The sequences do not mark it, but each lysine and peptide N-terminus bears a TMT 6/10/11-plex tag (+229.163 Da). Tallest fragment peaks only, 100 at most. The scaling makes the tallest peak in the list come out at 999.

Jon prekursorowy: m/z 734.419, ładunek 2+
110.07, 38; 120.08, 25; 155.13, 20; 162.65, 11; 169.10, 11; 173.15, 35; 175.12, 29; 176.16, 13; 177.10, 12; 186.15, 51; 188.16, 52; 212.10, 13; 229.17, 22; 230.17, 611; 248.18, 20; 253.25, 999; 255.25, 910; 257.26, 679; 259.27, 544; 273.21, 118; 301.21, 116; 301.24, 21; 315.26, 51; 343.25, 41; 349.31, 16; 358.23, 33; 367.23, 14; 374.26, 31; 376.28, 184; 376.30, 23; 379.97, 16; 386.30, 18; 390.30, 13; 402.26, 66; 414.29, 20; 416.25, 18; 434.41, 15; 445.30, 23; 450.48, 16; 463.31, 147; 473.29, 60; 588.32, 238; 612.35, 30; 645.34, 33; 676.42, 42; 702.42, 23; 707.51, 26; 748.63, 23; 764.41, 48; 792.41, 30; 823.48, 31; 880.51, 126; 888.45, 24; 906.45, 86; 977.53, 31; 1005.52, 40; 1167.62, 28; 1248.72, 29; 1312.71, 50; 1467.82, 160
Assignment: ATADGFNVSK (prob. 99%)
Molecular formula: C59[13C]8H108N14[15N]2O20
Theoretical neutral mass: 1466.8135 Da
Share of listed intensity explained: 37%
Bond coverage: 9 of 9
Protein match: glycerol kinase (KIW84_077009, A0A9D4VZA4)
Precursor neutral mass: 1466.823 Da
Order not shown by the fragments: none
Annotation:
120.08,F immonium
230.17,intact tag
273.21,a1
301.21,b1
374.26,a2
376.28,y1
402.26,b2
445.30,a3
463.31,y2
473.29,b3
588.32,b4
645.34,b5
676.42,y4
764.41,a6
792.41,b6
823.48,y5
880.51,y6
888.45,b7-H2O
906.45,b7
977.53,y7-H2O
1005.52,b8
1167.62,y9
1467.82,prec

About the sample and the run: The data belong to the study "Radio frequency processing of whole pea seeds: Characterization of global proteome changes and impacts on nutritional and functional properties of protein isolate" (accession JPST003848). organism=Lathyrus oleraceus subsp. oleraceus. Sample details: material: seed protein isolate. Enzyme used for proteolysis: trypsin. The experiment used Q Exactive as its mass spectrometer.